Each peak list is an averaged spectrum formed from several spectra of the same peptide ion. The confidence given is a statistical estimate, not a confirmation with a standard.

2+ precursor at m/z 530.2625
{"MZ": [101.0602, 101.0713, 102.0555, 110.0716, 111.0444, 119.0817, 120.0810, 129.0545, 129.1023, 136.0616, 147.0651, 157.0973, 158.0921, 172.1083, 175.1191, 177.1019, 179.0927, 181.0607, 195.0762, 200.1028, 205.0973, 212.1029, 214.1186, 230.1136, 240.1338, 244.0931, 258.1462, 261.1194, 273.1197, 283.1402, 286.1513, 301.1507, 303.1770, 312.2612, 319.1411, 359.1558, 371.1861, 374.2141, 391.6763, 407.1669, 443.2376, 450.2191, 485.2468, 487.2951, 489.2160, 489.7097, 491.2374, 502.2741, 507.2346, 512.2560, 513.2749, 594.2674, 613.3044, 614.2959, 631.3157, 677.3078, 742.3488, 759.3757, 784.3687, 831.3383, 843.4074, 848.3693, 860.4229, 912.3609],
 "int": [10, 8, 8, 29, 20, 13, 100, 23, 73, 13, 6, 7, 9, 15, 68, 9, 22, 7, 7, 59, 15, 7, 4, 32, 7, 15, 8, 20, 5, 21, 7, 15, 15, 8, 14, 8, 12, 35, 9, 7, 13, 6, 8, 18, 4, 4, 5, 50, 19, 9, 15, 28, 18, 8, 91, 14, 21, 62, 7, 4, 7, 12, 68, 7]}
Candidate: [Carbamyl]-GVTQEQAQR
ID confidence: very strong
Mods: carbamylation on the N-terminus
Chemical formula: C41H70N16O17
From protein: NADP-dependent malic enzyme (maeB, P76558)
Order not fixed by the main ion series: G1-V2
Peak assignments: Q immonium (101.0713) | E immonium (102.0555) | y1-NH3 (158.0921) | a2 (172.1083) | y1 (175.1191) | b2 (200.1028) | int(TQ-H2O) (212.1029) | int(TQ) (230.1136) | b3-H2O (283.1402) | y2-NH3 (286.1513) | b3 (301.1507) | y2 (303.1770) | int(TQE) (359.1558) | y6-H2O^2+ (371.1861) | y3 (374.2141) | y4-NH3 (485.2468) | y4 (502.2741) | y5-H2O (613.3044) | y5 (631.3157) | y6-NH3 (742.3488) | y6 (759.3757) | y7 (860.4229)

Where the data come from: Derived from Escherichia coli. Ion dissociation was performed by HCD.